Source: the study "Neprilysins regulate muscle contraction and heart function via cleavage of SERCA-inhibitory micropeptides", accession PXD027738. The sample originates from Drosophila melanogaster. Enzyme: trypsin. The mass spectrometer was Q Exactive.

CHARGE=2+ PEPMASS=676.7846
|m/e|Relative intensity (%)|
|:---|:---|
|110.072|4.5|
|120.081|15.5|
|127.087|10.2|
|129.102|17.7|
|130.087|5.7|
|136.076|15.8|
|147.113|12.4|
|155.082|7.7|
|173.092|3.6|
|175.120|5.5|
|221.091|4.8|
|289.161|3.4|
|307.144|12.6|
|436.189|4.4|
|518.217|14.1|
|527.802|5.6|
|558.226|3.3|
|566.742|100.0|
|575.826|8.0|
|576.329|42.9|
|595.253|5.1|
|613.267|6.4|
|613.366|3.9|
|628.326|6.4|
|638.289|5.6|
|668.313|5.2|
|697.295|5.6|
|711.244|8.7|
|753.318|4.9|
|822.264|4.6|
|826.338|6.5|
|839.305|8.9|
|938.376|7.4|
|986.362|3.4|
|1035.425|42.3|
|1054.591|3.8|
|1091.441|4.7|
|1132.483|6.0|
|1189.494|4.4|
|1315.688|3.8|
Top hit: YGPPVQC[Carbamidomethyl]DEC[Carbamidomethyl]K 99%
Modifications: carbamidomethylation on C7 and carbamidomethylation on C10 | Formula: C56H85N15O20S2 | Monoisotopic mass: 1351.5537 Da | Share of listed intensity explained: 67% | Cleavages seen: 9 of 10 | Protein match: LD21662p (anon-WO0172774.118, Q9VSW7) | Residues whose order the peaks leave open: C7-D8
Fragment matches: 127.087 (internal GP-28), 129.102 (y1-18), 130.087 (y1-17), 136.076 (immonium Y), 147.113 (y1), 155.082 (internal GP), 221.091 (b2), 307.144 (y2), 436.189 (y3), 518.217 (y8^2+), 558.226 (y9-17^2+), 566.742 (y9^2+), 595.253 (y10^2+), 697.295 (internal PPVQC[Carbamidomethyl]D), 711.244 (y5), 839.305 (y6), 938.376 (y7), 1035.425 (y8), 1132.483 (y9), 1189.494 (y10)